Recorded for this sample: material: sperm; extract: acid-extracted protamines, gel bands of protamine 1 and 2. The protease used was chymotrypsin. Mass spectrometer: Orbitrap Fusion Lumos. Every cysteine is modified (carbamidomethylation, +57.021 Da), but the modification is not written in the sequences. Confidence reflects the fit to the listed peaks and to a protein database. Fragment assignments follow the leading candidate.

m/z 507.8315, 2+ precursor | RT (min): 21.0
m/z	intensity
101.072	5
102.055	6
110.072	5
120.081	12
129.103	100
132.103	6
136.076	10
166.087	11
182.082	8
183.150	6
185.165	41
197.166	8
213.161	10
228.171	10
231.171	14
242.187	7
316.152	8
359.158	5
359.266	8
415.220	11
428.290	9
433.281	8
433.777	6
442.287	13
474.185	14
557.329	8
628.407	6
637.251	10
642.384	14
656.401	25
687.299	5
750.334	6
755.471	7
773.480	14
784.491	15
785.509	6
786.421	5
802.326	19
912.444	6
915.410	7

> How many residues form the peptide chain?
9 residues long.

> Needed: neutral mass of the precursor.
Multiplying (m/z − 1.00728) by 2 gives a neutral mass of 1013.648 Da.

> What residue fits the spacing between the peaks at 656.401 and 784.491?
With a residue mass of 128.095, lysine (K) matches the gap of 128.090.

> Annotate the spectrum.
132.103,y1 +L
231.171,y2 +V
359.266,y3 +K
773.480,y7
242.187,b2 +KI
557.329,b5 +TDV
656.401,b6 +V
784.491,b7 +K
442.287,b8++ +V
213.161,y2-H2O
755.471,y7-H2O
433.281,b8-H2O++
433.777,b8-NH3++
628.407,a6
316.152,TDV internal
415.220,TDVV internal

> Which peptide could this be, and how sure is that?
1. KITDVVKVL: very strong

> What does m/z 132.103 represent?
The peak at m/z 132.103 is the ion y1, which here means the last residue (L), charge 1+.

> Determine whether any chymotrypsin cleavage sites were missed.
Zero.

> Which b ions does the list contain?
b2, b5, b6, b7 and b8.

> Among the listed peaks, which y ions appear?
y1, y2, y3 and y7.